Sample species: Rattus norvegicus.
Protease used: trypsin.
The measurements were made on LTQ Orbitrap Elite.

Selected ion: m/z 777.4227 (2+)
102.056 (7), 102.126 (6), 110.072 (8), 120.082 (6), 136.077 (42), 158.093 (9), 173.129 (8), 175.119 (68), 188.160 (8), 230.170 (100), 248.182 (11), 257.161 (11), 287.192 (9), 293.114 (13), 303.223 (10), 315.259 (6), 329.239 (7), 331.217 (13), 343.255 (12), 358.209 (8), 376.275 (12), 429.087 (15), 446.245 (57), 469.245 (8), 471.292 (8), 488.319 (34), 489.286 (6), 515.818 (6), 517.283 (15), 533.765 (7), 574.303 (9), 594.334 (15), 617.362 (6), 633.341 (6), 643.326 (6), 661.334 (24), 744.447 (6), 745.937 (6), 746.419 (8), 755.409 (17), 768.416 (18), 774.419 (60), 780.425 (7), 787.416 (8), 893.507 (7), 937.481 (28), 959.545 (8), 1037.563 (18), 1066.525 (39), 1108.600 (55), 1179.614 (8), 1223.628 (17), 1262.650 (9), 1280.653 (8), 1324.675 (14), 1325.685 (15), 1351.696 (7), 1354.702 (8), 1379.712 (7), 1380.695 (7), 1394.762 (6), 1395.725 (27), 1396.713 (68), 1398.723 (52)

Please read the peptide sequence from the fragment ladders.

In neutral form, the 2+ precursor at m/z 777.4227 has a mass of 1552.831 Da.

In the y series, reading runs from the C-terminus and begins at water plus a proton (19.018):
y1 175.119: +156.101 = R
y 488.319: +313.200 = a gap, left open
y 617.362: +129.043 = E
y 780.425: +163.063 = Y
y 893.507: +113.082 = L/I
y 1037.563: +144.056 = perhaps G + S (order unknown)
y 1108.600: +71.037 = A
y 1223.628: +115.028 = D
Delta mass, final y ion to intact peptide (MH+): 330.21 = T with the terminal +229.16

b ladder as read from the N-terminus, with a proton (1.007) as the base:
b1 331.217: +330.210 = T with the terminal +229.16
b2 446.245: +115.028 = D
b3 517.283: +71.038 = A
b4 574.303: +57.020 = G
b5 661.334: +87.031 = S
b6 774.419: +113.085 = L/I
b7 937.481: +163.062 = Y
b8 1066.525: +129.044 = E
b9 1179.614: +113.089 = L/I
b10 1280.653: +101.039 = T
Step from the final b ion to the whole peptide (MH+ - H2O): 255.17 = perhaps R + V (order unknown)

Given the precursor mass, the b ion at 1280.653 and the y ion at 175.119 break bonds that are 99.07 apart: V

Result: (tmt)-TDAGSLYELTVR, 1552.830 Da (calculated). Caveat: nothing in these steps tells L from I.

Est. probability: 99%
Ions assigned: 175.119 [y1], 488.319 [y4], 617.362 [y5], 780.425 [y6], 893.507 [y7], 1037.563 [y9], 1108.600 [y10], 1223.628 [y11], 331.217 [b1], 446.245 [b2], 517.283 [b3], 574.303 [b4], 661.334 [b5], 774.419 [b6], 937.481 [b7], 1066.525 [b8], 1179.614 [b9], 1280.653 [b10], 158.093 [y1-17], 257.161 [y2-17], 358.209 [y3-17], 471.292 [y4-17], 643.326 [b5-18], 1262.650 [b10-18], 303.223 [a1], 489.286 [a3], 633.341 [a5], 746.419 [a6], 768.416 [prec-18^2+], 293.114 [internal-YE], 102.056 [Imm-E], 136.077 [Imm-Y], 230.170 [whole tag]